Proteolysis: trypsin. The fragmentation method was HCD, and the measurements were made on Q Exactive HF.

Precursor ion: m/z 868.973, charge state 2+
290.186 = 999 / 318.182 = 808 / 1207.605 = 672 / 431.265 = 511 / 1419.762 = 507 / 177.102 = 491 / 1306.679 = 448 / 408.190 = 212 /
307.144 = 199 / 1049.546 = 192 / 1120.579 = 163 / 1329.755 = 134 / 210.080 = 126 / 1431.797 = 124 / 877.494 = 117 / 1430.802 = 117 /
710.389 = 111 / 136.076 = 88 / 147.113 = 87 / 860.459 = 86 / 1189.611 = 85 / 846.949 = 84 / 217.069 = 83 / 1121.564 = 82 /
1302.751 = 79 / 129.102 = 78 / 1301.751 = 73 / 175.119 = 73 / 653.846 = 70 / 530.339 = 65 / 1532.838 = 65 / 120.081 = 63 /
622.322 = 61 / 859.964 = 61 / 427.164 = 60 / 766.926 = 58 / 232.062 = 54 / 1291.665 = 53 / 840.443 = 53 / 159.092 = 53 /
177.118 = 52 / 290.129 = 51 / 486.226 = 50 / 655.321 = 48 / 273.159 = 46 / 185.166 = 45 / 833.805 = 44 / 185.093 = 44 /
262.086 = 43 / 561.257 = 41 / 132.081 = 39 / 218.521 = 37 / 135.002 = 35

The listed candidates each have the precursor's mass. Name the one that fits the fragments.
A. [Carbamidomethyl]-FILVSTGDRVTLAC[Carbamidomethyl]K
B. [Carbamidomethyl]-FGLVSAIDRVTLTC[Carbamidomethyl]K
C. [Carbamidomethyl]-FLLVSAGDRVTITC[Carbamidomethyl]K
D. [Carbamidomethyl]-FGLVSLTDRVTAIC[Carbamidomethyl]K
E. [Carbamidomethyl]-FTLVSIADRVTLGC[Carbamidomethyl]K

Result: C, [Carbamidomethyl]-FLLVSAGDRVTITC[Carbamidomethyl]K. Count of matched b and y ions: 14 for A, 10 for B, 20 for C, 5 for D and 6 for E.

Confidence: 85%
Peak labels: 290.186: a2 | 318.182: b2 | 1207.605: y11 | 431.265: b3 | 1419.762: y13 | 177.102: a1 | 1306.679: y12 | 408.190: y3 | 307.144: y2 | 1049.546: y9 | 1120.579: y10 | 1329.755: b12 | 1431.797: b13 isotope | 877.494: y7 | 1430.802: b13 | 710.389: y13(2+) | 147.113: y1 | 860.459: b8 | 1189.611: y11-18 | 1302.751: a12 isotope | 129.102: y1-18 | 1301.751: a12 | 653.846: y12(2+) | 530.339: b4 | 1532.838: y14 | 120.081: immonium F | 622.322: y5 | 859.964: precursor-18(2+) | 766.926: y14(2+) | 262.086: int TC[Carbamidomethyl]